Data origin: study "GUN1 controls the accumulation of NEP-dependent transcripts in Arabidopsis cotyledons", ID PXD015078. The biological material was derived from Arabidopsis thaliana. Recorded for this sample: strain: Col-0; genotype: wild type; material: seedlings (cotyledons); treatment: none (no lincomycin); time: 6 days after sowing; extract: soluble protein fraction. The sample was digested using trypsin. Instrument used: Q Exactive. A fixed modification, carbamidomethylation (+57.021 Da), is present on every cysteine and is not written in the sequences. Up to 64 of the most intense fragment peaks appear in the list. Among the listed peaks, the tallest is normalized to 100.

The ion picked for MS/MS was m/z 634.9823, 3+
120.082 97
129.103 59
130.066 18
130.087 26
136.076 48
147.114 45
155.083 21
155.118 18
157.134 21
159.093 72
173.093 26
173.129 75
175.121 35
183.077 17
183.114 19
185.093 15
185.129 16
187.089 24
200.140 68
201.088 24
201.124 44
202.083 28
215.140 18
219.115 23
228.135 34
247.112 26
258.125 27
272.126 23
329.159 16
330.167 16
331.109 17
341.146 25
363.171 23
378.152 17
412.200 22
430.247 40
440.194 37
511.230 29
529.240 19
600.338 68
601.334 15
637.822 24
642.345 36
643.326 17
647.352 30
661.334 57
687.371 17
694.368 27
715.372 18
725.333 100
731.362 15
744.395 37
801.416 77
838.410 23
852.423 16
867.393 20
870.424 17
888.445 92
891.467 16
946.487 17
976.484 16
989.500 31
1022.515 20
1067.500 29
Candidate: EAAWAISNATSGGSPDQIK - confident, 99%
Modifications: none
Calculated monoisotopic mass: 1901.9119 Da
Bonds covered: 10 of 18
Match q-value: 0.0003
Residues whose order the peaks leave open: E1-A2, W4-A5, I6-A9, P15-I18
Assignments: 147.114 [y1] | 600.338 [y5] | 687.371 [y6] | 744.395 [y7] | 801.416 [y8] | 888.445 [y9] | 989.500 [y10] | 201.088 [b2] | 272.126 [b3] | 529.240 [b5] | 129.103 [y1-H2O] | 130.087 [y1-NH3] | 183.077 [b2-H2O] | 440.194 [b4-H2O] | 511.230 [b5-H2O] | 173.093 [a2] | 202.083 [int. SGG] | 341.146 [int. PDQ] | 159.093 [imm. W]